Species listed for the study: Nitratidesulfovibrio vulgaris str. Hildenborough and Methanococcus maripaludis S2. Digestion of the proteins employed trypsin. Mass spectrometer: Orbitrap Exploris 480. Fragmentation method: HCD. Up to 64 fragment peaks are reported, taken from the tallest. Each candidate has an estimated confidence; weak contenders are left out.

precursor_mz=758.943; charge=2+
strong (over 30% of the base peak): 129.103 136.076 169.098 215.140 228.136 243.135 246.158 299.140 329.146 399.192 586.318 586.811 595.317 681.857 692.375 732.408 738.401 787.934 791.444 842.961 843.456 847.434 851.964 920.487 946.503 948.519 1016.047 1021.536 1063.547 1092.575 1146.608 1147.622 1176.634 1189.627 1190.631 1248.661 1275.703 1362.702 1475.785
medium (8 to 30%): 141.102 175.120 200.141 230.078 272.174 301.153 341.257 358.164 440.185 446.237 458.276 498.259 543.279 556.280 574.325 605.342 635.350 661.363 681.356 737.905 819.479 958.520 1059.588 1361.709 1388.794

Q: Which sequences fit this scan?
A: KLVIDEALSPIYR, confident

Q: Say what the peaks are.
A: {"175.120": "y1", "635.350": "y5", "819.479": "y7", "948.519": "y8", "1063.547": "y9", "1176.634": "y10", "1275.703": "y11", "1388.794": "y12", "341.257": "b3", "136.076": "Y immonium"}
Likely co-fragmented peptide: LEDGGVQVLNTSLVDASKAEAR/3 at m/z 758.07, with b2 243.135, y2 246.158, b3 358.164, y4 446.237, y6 661.363, y7 732.408, y8 847.434, y9 946.503, y10 1059.588, y13 1361.709